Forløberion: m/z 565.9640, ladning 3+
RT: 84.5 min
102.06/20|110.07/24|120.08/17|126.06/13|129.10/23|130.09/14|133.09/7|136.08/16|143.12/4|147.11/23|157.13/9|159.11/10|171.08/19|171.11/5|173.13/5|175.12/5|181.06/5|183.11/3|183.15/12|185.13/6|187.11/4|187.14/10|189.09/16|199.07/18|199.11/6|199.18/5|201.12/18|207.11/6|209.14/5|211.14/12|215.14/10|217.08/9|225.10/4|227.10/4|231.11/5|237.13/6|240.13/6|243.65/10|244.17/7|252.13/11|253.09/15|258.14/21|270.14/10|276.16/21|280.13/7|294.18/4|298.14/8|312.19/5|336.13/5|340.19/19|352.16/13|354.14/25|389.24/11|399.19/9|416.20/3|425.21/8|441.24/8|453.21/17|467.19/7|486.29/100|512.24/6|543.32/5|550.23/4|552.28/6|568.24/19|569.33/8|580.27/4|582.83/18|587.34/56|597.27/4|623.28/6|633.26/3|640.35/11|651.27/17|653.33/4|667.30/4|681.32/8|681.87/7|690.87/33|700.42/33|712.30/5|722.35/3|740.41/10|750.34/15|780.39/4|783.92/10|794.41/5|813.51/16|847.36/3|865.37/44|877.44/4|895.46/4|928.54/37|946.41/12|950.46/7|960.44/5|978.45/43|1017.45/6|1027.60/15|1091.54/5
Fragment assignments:
a1 102.06
imm. H 110.07
y1-H2O 129.10
y1-NH3 130.09
y1 147.11
int SV-CO 159.11
int TP-CO 171.11
int VT-CO 173.13
int VT-H2O 183.11
int PL-CO 183.15
int SV 187.11
int IT-CO 187.14
a2 189.09
b2-H2O 199.07
int TP 199.11
int VT 201.12
int HV-CO 209.14
int PL 211.14
int IT 215.14
b2 217.08
int DH-CO 225.10
int HV 237.13
y4^2 243.65
int DH 253.09
y2-H2O 258.14
y2 276.16
y5^2 294.18
b3-H2O 298.14
int ITP 312.19
int TDH-H2O 336.13
int PLE 340.19
int DHV 352.16
int TDH 354.14
y3 389.24
b4-H2O 399.19
int TPLE 441.24
int VTDH 453.21
int DHVN(+0.98) 467.19
y4 486.29
y5-H2O 569.33
y10^2 582.83
y5 587.34
y11^2 640.35
b6-H2O 651.27
y12-H2O^2 681.87
y12^2 690.87
y6 700.42
y13^2 740.41
b7-H2O 750.34
y14^2 783.92
y7 813.51
b8-H2O 865.37
y8 928.54
b9-H2O 978.45
y9 1027.60
b10-H2O 1091.54
Interpretation: ESVTDHVN(+0.98)LITPLEK
ID confidence: 99%
Alternatives: none in contention
Molecular formula: C74H122N18O27; Protein: Serum amyloid P-component (APCS, P02743); Organism: Homo sapiens; Residues the ladder does not order: none

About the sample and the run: The sample derives from Homo sapiens. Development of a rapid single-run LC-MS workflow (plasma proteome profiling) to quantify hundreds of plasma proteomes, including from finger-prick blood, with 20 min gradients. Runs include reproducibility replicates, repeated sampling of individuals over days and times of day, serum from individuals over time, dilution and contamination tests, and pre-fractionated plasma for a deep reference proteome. Digestion protease: trypsin. The experiment used HCD for fragmentation.